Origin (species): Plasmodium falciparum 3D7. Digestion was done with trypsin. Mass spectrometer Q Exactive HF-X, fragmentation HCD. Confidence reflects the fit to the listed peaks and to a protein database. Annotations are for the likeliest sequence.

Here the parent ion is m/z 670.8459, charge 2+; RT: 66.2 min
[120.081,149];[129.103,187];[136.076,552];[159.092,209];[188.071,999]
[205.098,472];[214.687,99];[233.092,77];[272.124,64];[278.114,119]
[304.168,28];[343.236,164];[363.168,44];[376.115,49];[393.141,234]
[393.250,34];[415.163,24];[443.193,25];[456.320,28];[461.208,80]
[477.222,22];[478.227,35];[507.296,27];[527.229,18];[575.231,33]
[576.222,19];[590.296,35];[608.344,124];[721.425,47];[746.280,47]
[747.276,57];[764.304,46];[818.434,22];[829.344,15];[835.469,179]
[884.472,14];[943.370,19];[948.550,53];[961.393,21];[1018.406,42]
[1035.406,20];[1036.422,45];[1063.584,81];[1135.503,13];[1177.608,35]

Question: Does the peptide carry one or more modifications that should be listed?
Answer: Nope.

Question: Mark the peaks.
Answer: 393.250 is y3 +FVK, 507.296 is y4 +N, 608.344 is y5 +T, 721.425 is y6 +I, 835.469 is y7 +N, 948.550 is y8 +I, 1063.584 is y9 +D, 1177.608 is y10 +N, 278.114 is b2 +YN, 393.141 is b3 +D, 129.103 is y1-H2O, 818.434 is y7-NH3, 376.115 is b3-NH3, 363.168 is internal-TNF, 120.081 is imm(F), 136.076 is imm(Y)

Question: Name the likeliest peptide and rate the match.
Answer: {"YNDINITNFVK": "99%"}

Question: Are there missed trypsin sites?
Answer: Count: 0.

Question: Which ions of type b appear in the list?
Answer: b2 and b3.

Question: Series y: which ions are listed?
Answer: y3, y4, y5, y6, y7, y8, y9 and y10.

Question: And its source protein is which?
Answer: Uncharacterized protein (PF3D7_1128900, A0A143ZYW1), residues 385 to 395.